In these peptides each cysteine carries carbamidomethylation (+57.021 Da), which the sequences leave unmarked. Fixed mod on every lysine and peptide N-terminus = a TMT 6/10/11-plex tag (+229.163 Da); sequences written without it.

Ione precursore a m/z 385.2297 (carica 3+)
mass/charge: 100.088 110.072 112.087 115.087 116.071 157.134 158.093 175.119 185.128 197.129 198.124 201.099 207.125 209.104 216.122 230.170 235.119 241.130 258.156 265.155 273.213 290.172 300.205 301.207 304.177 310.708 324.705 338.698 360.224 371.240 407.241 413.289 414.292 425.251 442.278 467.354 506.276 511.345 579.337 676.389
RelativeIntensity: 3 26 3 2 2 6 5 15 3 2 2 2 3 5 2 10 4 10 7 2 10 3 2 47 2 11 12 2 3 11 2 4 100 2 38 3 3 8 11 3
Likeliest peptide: ALPHAIM(ox)R, confident
Modified residues: oxidation on M7
Molecular formula: C48[13C]4H89N14[15N]O12S
Share of listed intensity explained: 86%
Precursor neutral mass: 1152.667 Da
What each peak is: y1 (175.119) | y4 (506.276) | b1 (301.207) | b2 (414.292) | b3 (511.345) | b4++ (324.705) | b5++ (360.224) | y1-NH3 (158.093) | y2-CH4SO (258.156) | y3-CH4SO (371.240) | y4-CH4SO (442.278) | y5-CH4SO (579.337) | y6-CH4SO (676.389) | a1 (273.213) | internal AI-CO (157.134) | internal AI (185.128) | internal PH-CO (207.125) | internal HA (209.104) | internal PH (235.119) | H immonium (110.072) | R-NH3 immonium (112.087) | intact tag (230.170)

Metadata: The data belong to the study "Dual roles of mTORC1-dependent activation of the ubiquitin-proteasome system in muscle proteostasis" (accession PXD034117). Sample from Mus musculus. Proteolysis was carried out with trypsin. MS used: Q Exactive HF.